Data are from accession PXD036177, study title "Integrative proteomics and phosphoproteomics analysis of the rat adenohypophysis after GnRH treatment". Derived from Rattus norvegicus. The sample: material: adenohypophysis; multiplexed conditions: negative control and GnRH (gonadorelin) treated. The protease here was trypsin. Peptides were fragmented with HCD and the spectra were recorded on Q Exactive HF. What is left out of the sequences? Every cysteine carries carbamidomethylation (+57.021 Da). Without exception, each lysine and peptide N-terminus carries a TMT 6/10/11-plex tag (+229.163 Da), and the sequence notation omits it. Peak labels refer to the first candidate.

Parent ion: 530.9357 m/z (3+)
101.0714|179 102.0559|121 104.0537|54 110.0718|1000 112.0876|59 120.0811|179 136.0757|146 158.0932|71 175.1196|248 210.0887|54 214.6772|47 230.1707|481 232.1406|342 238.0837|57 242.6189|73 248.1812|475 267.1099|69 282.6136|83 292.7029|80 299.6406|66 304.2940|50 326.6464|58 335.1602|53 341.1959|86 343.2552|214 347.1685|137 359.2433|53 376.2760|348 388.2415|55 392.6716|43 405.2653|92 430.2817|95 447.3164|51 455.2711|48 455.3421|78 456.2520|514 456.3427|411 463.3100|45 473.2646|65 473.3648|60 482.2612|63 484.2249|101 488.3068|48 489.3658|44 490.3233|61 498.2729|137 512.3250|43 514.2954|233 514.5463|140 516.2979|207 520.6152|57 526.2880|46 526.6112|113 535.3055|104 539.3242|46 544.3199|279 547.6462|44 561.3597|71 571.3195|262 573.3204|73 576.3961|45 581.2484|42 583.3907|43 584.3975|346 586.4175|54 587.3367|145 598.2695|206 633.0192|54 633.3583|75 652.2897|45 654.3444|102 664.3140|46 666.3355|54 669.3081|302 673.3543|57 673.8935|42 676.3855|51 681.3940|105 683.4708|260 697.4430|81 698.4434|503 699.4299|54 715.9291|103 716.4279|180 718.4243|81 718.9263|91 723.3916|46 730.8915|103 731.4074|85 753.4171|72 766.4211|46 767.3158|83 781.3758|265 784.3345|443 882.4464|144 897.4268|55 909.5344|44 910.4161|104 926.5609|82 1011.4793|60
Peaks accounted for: 175.1196 [y1], 359.2433 [y3], 430.2817 [y4], 544.3199 [y5], 341.1959 [y6++], 535.3055 [b3], 666.3355 [b4], 781.3758 [b5], 910.4161 [b6], 652.2897 [b10++], 158.0932 [y1-NH3], 102.0559 [imm. E], 104.0537 [imm. M], 110.0718 [imm. H], 112.0876 [imm. R-NH3], 120.0811 [imm. F], 230.1707 [whole tag]
Proposed peptide: AFSMDEHNAALR - 0.99
PTMs: only the fixed ones; Elemental formula: C65[13C]4H108N19[15N]O21S; Error: +1.9 ppm; Share of listed intensity explained: 25%; Bonds covered: 9 of 11; Observed mass: 1589.785 Da